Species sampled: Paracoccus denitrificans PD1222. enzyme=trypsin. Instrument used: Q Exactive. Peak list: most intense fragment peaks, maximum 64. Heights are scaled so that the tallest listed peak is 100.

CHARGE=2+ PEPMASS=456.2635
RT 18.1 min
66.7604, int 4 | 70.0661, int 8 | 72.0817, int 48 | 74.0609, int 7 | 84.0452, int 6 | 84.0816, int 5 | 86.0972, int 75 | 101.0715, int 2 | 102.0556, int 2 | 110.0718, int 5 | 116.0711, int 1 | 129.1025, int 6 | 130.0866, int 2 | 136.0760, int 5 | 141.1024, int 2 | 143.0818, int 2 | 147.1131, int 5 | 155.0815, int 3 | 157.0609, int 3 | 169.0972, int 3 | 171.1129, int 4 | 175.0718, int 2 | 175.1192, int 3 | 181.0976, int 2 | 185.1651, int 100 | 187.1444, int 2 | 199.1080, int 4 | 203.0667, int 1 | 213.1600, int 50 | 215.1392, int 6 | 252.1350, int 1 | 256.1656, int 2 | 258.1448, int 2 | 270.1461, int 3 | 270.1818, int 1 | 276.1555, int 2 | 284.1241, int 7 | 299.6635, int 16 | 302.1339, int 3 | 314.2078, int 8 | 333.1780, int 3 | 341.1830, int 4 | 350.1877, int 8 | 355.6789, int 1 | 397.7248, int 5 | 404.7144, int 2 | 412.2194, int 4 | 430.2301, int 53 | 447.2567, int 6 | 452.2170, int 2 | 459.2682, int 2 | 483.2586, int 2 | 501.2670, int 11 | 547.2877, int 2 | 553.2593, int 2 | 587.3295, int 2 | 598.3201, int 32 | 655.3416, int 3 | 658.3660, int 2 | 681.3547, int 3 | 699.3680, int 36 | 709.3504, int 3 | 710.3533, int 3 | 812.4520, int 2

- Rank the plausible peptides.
  VITPAPGEK, 99%

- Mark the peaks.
  70.0661 (Imm-P), 72.0817 (Imm-V), 74.0609 (Imm-T), 84.0452 (Imm-E-H2O), 84.0816 (Imm-K-NH3), 86.0972 (Imm-L/I), 102.0556 (Imm-E), 129.1025 (y1-H2O), 130.0866 (y1-NH3), 141.1024 (int. PA-CO), 147.1131 (y1), 155.0815 (int. PG), 169.0972 (int. PA), 171.1129 (int. TP-CO), 181.0976 (int. TP-H2O), 185.1651 (a2), 187.1444 (int. IT-CO), 199.1080 (int. TP), 213.1600 (b2), 215.1392 (int. IT), 252.1350 (int. TPA-H2O), 258.1448 (y2-H2O), 270.1461 (int. TPA), 276.1555 (y2), 284.1241 (int. PGE), 299.6635 (y6++), 314.2078 (b3), 333.1780 (y3), 341.1830 (y7-H2O++), 350.1877 (y7++), 397.7248 (y8-H2O++), 412.2194 (y4-H2O), 430.2301 (y4), 447.2567 (prec-H2O++), 452.2170 (int. PAPGE), 483.2586 (y5-H2O), 501.2670 (y5), 598.3201 (y6), 681.3547 (y7-H2O), 699.3680 (y7), 812.4520 (y8)

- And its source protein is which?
  Protein GrpE (grpE, A1AXY1), residues 121 to 129.

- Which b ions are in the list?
  b2 and b3.

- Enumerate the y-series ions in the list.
  y1, y2, y3, y4, y5, y6, y7 and y8.

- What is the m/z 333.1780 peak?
  The peak at m/z 333.1780 belongs to y3, i.e. the last 3 residues (GEK), charge 1+.